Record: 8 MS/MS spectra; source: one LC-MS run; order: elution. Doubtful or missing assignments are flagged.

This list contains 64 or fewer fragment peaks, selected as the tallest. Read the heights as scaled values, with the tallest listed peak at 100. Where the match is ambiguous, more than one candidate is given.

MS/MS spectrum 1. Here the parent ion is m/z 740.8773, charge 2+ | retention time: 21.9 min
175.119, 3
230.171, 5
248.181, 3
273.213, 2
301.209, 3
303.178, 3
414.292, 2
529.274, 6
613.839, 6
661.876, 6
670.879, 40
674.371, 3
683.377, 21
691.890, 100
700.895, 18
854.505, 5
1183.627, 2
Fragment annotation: 175.119: y1, 303.178: y3, 529.274: y5, 301.209: b1, 414.292: b2, 854.505: b7-H3PO4, 273.213: a1, 691.890: prec-H3PO4^2+, 230.171: tag ion
Best candidate: (+229.16)-ALGSARS(+79.97)PEGAR
How sure: leaning, 75%
Could also be: (+229.16)-ALGS(+79.97)ARSPEGAR [doubtful, 15%]
The fragments leave the site open.

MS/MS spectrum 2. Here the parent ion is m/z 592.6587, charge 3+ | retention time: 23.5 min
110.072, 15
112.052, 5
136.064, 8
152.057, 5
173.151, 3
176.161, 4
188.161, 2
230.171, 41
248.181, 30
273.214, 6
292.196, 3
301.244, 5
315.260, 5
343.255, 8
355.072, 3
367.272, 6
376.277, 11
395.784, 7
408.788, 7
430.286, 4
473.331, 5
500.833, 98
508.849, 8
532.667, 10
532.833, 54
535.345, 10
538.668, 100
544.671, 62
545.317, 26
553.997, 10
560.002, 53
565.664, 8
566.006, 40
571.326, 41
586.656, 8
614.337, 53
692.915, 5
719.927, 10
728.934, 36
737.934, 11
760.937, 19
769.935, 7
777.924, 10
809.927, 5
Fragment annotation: 376.277: y1, 367.272: y2^2+, 532.833: y5^2+, 343.255: b1, 430.286: b2, 545.317: b3, 500.833: y5-CH4SO^2+, 614.337: b4-H3PO4, 315.260: a1, 560.002: prec-H3PO4^3+, 571.326: prec-CH4SO^3+, 586.656: prec-H2O^3+, 230.171: tag ion
Best candidate: (+229.16)-LSDS(+79.97)PSM(+15.99)K(+229.16)K(+229.16)
How sure: confident, 99%
Could also be: none in contention
Formula: C65[13C]12H134N14[15N]3O25PS
Calculated mass: 1774.9509 Da
Explained intensity: 47%

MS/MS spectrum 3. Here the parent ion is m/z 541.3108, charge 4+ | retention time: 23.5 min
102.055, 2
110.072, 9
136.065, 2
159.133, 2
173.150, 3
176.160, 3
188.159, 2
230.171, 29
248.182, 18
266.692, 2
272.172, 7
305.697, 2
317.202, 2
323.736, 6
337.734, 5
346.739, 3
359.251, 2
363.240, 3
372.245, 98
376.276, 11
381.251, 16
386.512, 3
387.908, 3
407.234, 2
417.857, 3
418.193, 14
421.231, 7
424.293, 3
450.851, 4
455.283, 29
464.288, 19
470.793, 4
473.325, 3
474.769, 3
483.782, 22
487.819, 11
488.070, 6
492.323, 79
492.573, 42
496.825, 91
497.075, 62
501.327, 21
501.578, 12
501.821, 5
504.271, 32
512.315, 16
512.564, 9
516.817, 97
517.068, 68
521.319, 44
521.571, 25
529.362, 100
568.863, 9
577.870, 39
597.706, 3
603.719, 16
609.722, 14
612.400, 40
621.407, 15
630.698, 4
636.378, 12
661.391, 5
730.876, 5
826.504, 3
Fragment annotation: 376.276: y1, 424.293: y3^2+, 529.362: y5^2+, 661.391: y7^2+, 317.202: b1, 337.734: b2^2+, 421.231: b3^2+, 359.251: y1-NH3, 612.400: y7-H3PO4^2+, 372.245: b3-H3PO4^2+, 504.271: b5-H3PO4^2+, 516.817: prec-H3PO4^4+, 230.171: tag ion, 517.068: prec-H3PO4^4+ iso1
Best candidate: (+229.16)-SK(+229.16)S(+79.97)PS(+79.97)PLK(+229.16)NK(+229.16)
How sure: fairly confident, 95%
Could also be: none in contention
Formula: C79[13C]16H166N18[15N]4O29P2
Calculated mass: 2161.2084 Da
Explained intensity: 41%

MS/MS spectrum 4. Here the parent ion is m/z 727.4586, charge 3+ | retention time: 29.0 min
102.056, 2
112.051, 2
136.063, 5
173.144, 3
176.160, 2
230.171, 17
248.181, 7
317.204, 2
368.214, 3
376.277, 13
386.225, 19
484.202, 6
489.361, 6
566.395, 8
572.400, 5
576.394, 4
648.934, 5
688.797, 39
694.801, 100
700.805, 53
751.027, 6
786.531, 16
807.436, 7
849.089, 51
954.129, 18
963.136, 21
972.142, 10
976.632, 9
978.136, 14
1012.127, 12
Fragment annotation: 376.277: y1, 489.361: y2, 786.531: y5, 572.400: y6^2+, 751.027: y7^2+, 849.089: y9^2+, 566.395: y9^3+, 317.204: b1, 484.202: b2, 386.225: b2-H3PO4, 648.934: b6-H3PO4^2+, 694.801: prec-H3PO4^3+, 230.171: tag ion
Best candidate: (+229.16)-SS(+79.97)PVK(+229.16)K(+229.16)PSLLK(+229.16)
How sure: confident, 98%
Could also be: none in contention
Formula: C86[13C]16H179N18[15N]4O26P
Calculated mass: 2179.3517 Da
Explained intensity: 55%

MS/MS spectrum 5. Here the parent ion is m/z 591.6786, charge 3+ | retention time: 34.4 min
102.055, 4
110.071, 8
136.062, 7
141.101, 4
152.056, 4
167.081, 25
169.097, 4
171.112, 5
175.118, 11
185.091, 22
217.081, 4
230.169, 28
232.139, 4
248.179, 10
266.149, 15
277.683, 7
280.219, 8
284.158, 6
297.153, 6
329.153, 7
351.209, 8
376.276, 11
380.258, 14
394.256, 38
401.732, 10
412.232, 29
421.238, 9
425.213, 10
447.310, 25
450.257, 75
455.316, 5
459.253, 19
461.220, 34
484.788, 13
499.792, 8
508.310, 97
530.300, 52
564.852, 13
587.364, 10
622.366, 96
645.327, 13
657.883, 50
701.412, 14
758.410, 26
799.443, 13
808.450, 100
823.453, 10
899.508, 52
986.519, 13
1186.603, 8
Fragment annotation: 175.118: y1, 232.139: y2, 530.300: y5, 645.327: y6, 758.410: y7, 986.519: y9, 1186.603: y11, 394.256: b3^2+, 508.310: b5^2+, 564.852: b6^2+, 622.366: b7^2+, 657.883: b8^2+, 329.153: y3-NH3, 499.792: b5-NH3^2+, 102.055: Imm-E, 230.169: tag ion
Best candidate: (+229.16)-K(+229.16)AELDIDALNGR
How sure: confident, 99%
Could also be: none in contention
Formula: C71[13C]8H135N19[15N]2O24
Calculated mass: 1772.0198 Da
Explained intensity: 44%

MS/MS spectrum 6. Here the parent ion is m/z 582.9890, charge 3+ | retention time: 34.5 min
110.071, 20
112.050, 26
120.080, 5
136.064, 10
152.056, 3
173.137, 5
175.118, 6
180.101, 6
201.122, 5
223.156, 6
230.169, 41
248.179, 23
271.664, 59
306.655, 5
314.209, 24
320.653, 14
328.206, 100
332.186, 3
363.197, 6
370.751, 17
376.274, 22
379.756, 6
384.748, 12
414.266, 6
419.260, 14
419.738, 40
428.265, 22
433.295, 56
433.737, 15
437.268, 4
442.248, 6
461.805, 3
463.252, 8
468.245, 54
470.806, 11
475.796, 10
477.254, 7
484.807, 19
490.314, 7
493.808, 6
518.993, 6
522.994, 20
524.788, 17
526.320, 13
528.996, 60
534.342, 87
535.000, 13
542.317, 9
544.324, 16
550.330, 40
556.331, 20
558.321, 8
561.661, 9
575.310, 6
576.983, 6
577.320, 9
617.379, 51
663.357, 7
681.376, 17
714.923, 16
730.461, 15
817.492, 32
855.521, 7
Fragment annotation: 376.274: y1, 433.295: y2, 534.342: y3, 681.376: y4, 320.653: b3^2+, 433.737: b5^2+, 477.254: b6^2+, 617.379: y4-CH4SO, 332.186: y4-H2O^2+, 730.461: y5-CH4SO, 817.492: y6-CH4SO, 542.317: b3-H3PO4, 271.664: b3-H3PO4^2+, 328.206: b4-H3PO4^2+, 384.748: b5-H3PO4^2+, 855.521: b6-H3PO4, 428.265: b6-H3PO4^2+, 468.245: b6-H2O^2+, 484.807: b7-H3PO4^2+, 524.788: b7-H2O^2+, 558.321: b8-H3PO4^2+, 550.330: prec-H3PO4^3+, 576.983: prec-H2O^3+, 201.122: int(LS), 314.209: int(LLS), 230.169: tag ion, 577.320: prec-H2O^3+ iso1
Best candidate: (+229.16)-RSS(+79.97)LLSLM(+15.99)TGK(+229.16)
How sure: fairly confident, 85%
Could also be: (+229.16)-RS(+79.97)SLLSLM(+15.99)TGK(+229.16) [doubtful, 15%]
The fragments leave the site open.
Formula: C66[13C]8H134N17[15N]2O24PS
Calculated mass: 1745.9517 Da
Explained intensity: 63%

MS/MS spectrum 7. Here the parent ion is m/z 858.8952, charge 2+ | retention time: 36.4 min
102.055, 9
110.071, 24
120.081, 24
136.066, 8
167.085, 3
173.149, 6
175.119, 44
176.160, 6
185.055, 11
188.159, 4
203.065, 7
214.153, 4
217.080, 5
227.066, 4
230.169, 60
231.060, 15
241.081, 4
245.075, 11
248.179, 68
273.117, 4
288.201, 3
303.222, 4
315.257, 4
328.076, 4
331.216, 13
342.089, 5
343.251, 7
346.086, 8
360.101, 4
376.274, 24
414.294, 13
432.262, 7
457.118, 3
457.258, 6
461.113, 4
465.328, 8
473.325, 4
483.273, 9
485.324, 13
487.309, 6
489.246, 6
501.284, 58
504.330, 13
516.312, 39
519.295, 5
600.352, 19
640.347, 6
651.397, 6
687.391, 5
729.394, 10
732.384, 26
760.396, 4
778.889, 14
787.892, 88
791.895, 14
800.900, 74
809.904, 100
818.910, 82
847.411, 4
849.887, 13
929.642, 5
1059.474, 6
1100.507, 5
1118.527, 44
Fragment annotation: 175.119: y1, 516.312: y4, 732.384: y6, 847.411: y7, 1118.527: y10, 331.216: b1, 432.262: b2, 273.117: y2-NH3, 1100.507: y10-H2O, 501.284: b3-H3PO4, 303.222: a1, 809.904: prec-H3PO4^2+, 849.887: prec-H2O^2+, 230.169: tag ion
Best candidate: (+229.16)-TTS(+79.97)PSSDTDLLDR
How sure: fairly confident, 95%
Could also be: none in contention
Formula: C64[13C]4H115N17[15N]O31P
Calculated mass: 1715.7818 Da
Explained intensity: 38%

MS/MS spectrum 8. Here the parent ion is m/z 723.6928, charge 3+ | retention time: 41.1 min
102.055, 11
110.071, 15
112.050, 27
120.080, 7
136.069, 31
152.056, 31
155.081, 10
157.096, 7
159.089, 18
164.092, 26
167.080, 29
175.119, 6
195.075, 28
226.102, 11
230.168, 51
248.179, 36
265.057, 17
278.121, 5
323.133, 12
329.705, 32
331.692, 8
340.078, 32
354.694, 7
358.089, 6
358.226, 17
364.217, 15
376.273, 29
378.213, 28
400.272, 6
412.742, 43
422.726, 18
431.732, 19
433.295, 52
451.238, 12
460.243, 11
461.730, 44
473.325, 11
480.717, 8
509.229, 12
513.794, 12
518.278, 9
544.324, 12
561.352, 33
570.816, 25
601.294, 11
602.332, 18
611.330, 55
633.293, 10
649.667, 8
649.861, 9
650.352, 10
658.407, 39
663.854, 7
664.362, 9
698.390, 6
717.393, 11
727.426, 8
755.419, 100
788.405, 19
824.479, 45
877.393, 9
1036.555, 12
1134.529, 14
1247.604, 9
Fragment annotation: 376.273: y1, 433.295: y2, 561.352: y3, 658.407: y4, 329.705: y4^2+, 461.730: y6^2+, 518.278: y7^2+, 358.226: b2, 877.393: b7, 1134.529: b10, 1247.604: b11, 544.324: y3-NH3, 727.426: y5-H3PO4, 364.217: y5-H3PO4^2+, 824.479: y6-H3PO4, 412.742: y6-H3PO4^2+, 611.330: b5-H3PO4, 1036.555: b10-H3PO4, 230.168: tag ion
Best candidate: (+229.16)-GAPSS(+79.97)PATGVLPS(+79.97)PQGK(+229.16)
How sure: leaning, 75%
Could also be: (+229.16)-GAPS(+79.97)SPATGVLPS(+79.97)PQGK(+229.16) [doubtful, 20%]
The fragments leave the site open.

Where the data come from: The sample originates from Homo sapiens. H1155 cells treated 3 h with 1 µM drug or DMSO; TMT 6-plex labelling, basic pH reversed-phase fractionation into 12 fractions, IMAC phosphopeptide enrichment; nano C18 LC, 120 min gradient, Q Exactive Plus data-dependent MS/MS. Cleavage enzyme: trypsin.